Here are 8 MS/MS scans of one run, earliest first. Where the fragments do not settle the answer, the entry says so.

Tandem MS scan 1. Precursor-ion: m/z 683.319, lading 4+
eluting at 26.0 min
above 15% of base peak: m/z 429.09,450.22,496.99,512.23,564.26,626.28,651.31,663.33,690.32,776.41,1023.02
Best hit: LKDEGDHNNLDQQSSSDAIVNSSEK (0.90)
Theoretical neutral mass: 2729.2376 Da | Precursor neutral mass: 2729.247 Da | Order taken from the database: L1-N9, L10-D11, Q13-A18, S22-K25
Fragment ions: 450.22 [y4], 512.23 [b9^2], 564.26 [y5], 626.28 [b11^2], 663.33 [y6], 690.32 [b12^2], 776.41 [y7]

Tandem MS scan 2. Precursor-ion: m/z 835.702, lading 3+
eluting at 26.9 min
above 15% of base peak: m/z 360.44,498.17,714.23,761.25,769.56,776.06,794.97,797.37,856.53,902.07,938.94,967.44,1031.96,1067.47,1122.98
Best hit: ENQAEGPESEQDKLESADNETGK (0.60)
Precursor neutral mass: 2504.084 Da
Fragment ions: 938.94 [y17^2], 967.44 [y18^2], 1031.96 [y19^2], 1067.47 [y20^2], 1122.98 [y21-NH3^2]

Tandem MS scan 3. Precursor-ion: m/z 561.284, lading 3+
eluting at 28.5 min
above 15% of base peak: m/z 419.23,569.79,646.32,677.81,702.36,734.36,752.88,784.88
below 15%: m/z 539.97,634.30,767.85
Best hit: LTLSEM[Oxidation]TDKLDSANK (0.90)
Theoretical neutral mass: 1680.8240 Da | Precursor neutral mass: 1680.830 Da | Order taken from the database: E5-D11, S12-K15
Fragment ions: 419.23 [y4], 634.30 [y11^2], 677.81 [y12^2], 702.36 [y13-CH4SO^2], 734.36 [y13^2], 752.88 [y14-CH4SO^2], 784.88 [y14^2]

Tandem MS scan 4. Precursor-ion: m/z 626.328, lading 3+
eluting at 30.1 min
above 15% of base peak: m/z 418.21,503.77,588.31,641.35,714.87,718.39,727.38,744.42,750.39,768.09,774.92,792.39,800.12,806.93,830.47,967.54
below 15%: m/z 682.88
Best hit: TYLAM[Oxidation]SQVHLNSGNVVK (0.90)
Theoretical neutral mass: 1875.9513 Da | Precursor neutral mass: 1875.962 Da | Order taken from the database: T1-Y2, S6-V8, L10-K17
Fragment ions: 641.35 [y12^2], 714.87 [y13^2], 750.39 [y14^2], 806.93 [y15^2], 830.47 [y8], 967.54 [y9]

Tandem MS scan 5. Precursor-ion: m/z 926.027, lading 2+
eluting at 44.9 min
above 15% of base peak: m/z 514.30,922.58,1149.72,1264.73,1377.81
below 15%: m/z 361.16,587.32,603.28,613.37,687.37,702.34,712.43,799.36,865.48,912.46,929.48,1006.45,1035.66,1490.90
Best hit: VNM[Oxidation]ILDNLPLVVPIER (0.99)
Theoretical neutral mass: 1850.0336 Da | Precursor neutral mass: 1850.039 Da | Order taken from the database: V1-M3, P9-L10, P13-R16
Fragment ions: 361.16 [b3], 514.30 [y4], 587.32 [b5], 613.37 [y5], 702.34 [b6], 712.43 [y6], 799.36 [b7-NH3], 865.48 [b8-CH4SO], 912.46 [b8-NH3], 922.58 [y8], 929.48 [b8], 1035.66 [y9], 1149.72 [y10], 1264.73 [y11], 1377.81 [y12], 1490.90 [y13]

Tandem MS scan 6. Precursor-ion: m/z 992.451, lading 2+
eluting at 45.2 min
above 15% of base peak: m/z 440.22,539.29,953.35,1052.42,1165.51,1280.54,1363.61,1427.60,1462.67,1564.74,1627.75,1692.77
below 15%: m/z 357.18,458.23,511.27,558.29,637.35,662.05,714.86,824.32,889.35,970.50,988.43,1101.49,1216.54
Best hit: NIETVFDLVEM[Oxidation]EDEER (0.90)
Theoretical neutral mass: 1982.8779 Da | Precursor neutral mass: 1982.887 Da | Order taken from the database: N1-E3, T4-V5, M11-R16
Fragment ions: 357.18 [b3], 440.22 [b4-H2O], 539.29 [b5-H2O], 824.32 [y6], 953.35 [y7], 988.43 [y8-CH4SO], 1052.42 [y8], 1165.51 [y9], 1216.54 [y10-CH4SO], 1280.54 [y10], 1363.61 [y11-CH4SO], 1427.60 [y11], 1462.67 [y12-CH4SO], 1692.77 [y14-CH4SO]

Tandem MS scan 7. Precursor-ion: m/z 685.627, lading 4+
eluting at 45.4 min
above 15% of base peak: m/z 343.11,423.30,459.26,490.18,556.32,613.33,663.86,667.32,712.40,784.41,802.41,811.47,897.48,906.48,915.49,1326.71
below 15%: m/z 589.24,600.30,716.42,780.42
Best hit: FTPTQVGAIISGIQPGLTM[Oxidation]VVGPPGTGK (0.90)
Theoretical neutral mass: 2738.4677 Da | Precursor neutral mass: 2738.479 Da | Order taken from the database: F1-A8, I10-Q14, P15-M19, P24-K28
Fragment ions: 459.26 [y5], 556.32 [y6], 613.33 [y7], 663.86 [y14^2], 712.40 [y8], 784.41 [b8-H2O], 802.41 [b8], 811.47 [y9], 897.48 [b9-H2O], 915.49 [b9], 1326.71 [y14]

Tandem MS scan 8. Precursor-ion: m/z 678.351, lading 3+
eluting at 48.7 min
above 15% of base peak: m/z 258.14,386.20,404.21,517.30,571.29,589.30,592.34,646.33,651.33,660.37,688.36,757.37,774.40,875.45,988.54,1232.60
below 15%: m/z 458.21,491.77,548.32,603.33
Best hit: VSSTEALIDELTQELEQK (0.90)
Theoretical neutral mass: 2032.0212 Da | Precursor neutral mass: 2032.031 Da | Order taken from the database: V1-L7, D9-E10, E16-K18
Fragment ions: 258.14 [y2-NH3], 386.20 [y3-H2O], 404.21 [y3], 517.30 [y4], 646.33 [y5], 688.36 [b7], 757.37 [y6-NH3], 774.40 [y6], 875.45 [y7], 988.54 [y8], 1232.60 [y10]

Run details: Taxon: Arabidopsis thaliana. The sample: strain: Col-0; time: 2.5 weeks growth; medium: soil, 16 hour photoperiod. Protease used: trypsin. Instrument for these spectra: Q Exactive.